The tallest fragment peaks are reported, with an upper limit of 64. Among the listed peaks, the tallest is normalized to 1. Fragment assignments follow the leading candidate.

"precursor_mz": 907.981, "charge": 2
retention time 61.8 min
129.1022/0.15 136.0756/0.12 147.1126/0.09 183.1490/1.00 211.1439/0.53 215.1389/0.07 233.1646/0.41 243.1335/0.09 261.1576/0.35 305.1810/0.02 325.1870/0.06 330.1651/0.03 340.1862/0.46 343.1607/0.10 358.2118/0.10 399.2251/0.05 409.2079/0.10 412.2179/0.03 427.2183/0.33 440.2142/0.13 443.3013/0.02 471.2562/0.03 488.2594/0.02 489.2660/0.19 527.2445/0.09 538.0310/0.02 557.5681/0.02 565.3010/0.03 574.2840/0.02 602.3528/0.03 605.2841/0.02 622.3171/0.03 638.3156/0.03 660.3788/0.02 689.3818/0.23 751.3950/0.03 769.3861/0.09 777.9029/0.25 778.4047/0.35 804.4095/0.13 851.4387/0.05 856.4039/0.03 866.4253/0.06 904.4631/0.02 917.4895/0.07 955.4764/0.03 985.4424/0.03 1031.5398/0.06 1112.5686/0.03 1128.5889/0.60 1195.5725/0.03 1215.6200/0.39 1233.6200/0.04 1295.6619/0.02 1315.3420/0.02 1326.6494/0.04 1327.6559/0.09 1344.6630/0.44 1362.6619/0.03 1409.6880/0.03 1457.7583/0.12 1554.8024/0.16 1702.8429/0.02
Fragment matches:
147.11	y1 +K
489.27	y4 +EVN
602.35	y5 +I
689.38	y6 +S
804.41	y7 +D
917.49	y8 +I
1031.54	y9 +N
1128.59	y10 +P
1215.62	y11 +S
1344.66	y12 +E
1457.76	y13 +I
777.90	y14^2 +P
851.44	y15^2 +F
261.16	b2 +IF
358.21	b3 +P
1554.80	b14
129.10	y1-H2O
471.26	y4-H2O
1326.65	y12-H2O
769.39	y14-NH3^2
233.16	a2
183.15	PI-CO internal
211.14	PI internal
215.14	IE-CO internal
243.13	IE internal
325.19	PNI internal
330.17	IES internal
340.19	PIE internal
343.16	NID internal
412.22	SPNI internal
427.22	PIES internal
440.21	PNID internal
527.24	PNIDS internal
638.32	PIESPN internal
778.40	y14^2+i
Possible identities: {"IFPIESPNIDSIEVNK": "confident"}
Modifications: none
Elemental formula: C82H131N19O27
Cleavages seen: 14 of 15
Order not shown by the fragments: E13-V14

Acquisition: Proteins were proteolysed with trypsin. The instrument in this experiment was Q Exactive HF.